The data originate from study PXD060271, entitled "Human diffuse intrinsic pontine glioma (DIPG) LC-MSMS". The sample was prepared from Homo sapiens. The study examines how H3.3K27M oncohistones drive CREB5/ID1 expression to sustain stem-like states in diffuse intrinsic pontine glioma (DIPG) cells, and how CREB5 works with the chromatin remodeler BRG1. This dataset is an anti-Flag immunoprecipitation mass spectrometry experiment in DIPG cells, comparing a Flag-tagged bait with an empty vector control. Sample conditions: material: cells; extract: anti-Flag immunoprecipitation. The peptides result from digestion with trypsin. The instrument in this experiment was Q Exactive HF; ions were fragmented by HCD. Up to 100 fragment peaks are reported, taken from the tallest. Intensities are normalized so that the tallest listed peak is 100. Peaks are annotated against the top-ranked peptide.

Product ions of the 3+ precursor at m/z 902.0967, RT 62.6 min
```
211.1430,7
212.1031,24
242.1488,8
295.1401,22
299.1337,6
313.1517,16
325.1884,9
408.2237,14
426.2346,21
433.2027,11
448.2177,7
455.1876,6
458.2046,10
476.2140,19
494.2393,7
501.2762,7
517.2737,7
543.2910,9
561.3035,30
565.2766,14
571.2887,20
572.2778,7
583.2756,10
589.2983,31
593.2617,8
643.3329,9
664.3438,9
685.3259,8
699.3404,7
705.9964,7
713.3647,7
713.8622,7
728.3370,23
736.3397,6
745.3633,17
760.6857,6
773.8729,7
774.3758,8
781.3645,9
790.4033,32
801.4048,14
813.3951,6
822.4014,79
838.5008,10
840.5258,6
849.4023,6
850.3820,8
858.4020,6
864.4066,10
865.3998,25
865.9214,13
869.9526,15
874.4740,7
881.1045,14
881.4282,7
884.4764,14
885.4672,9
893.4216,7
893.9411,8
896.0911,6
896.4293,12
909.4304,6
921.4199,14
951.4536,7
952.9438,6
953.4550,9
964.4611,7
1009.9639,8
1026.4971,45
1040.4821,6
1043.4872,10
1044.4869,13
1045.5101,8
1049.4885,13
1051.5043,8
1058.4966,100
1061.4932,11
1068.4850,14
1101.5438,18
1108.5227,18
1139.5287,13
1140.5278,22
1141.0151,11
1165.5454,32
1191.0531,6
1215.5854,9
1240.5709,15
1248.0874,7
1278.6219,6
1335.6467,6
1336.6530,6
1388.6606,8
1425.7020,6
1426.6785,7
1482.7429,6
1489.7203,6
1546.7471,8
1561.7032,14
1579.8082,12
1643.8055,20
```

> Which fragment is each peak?
494.2393 -> y_4, 565.2766 -> y_5, 728.3370 -> y_6, 865.3998 -> y_7, 433.2027 -> y_7(2+), 964.4611 -> y_8, 1051.5043 -> y_9, 1108.5227 -> y_10, 1165.5454 -> y_11, 583.2756 -> y_11(2+), 1278.6219 -> y_12, 1335.6467 -> y_13, 1489.7203 -> y_15, 745.3633 -> y_15(2+), 1546.7471 -> y_16, 773.8729 -> y_16(2+), 1643.8055 -> y_17, 822.4014 -> y_17(2+), 865.9214 -> y_18(2+), 909.4304 -> y_19(2+), 952.9438 -> y_20(2+), 1009.9639 -> y_21(2+), 1058.4966 -> y_22(2+), 864.4066 -> y_26(3+), 211.1430 -> b_2, 325.1884 -> b_3, 426.2346 -> b_4, 589.2983 -> b_5, 1061.4932 -> b_10, 1215.5854 -> b_12, 1426.6785 -> b_15, 501.2762 -> y_5-CH4SO, 664.3438 -> y_6-CH4SO, 801.4048 -> y_7-CH4SO, 1101.5438 -> y_11-CH4SO, 713.3647 -> y_15-CH4SO(2+), 1482.7429 -> y_16-CH4SO, 790.4033 -> y_17-CH4SO(2+), 813.3951 -> y_17-H2O(2+), 1026.4971 -> y_22-CH4SO(2+), 1049.4885 -> y_22-H2O(2+), 408.2237 -> b_4-H2O, 571.2887 -> b_5-H2O, 572.2778 -> b_5-NH3, 1043.4872 -> b_10-H2O, 1140.5278 -> b_11-H2O, 561.3035 -> a_5, 896.0911 -> p-H2O(3+), 896.4293 -> p-NH3(3+), 212.1031 -> int PN, 295.1401 -> int PNT-H2O, 299.1337 -> int PNS, 313.1517 -> int PNT, 476.2140 -> int PNTY, 713.8622 -> y_15-CH4SO(2+) iso1, 774.3758 -> y_16(2+) iso1, 1044.4869 -> b_10-H2O iso1, 1336.6530 -> y_13 iso1

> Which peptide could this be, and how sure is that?
LPNTYPNSSSPGPGGLGGSVHYATM(ox)AR
Estimated confidence: near certain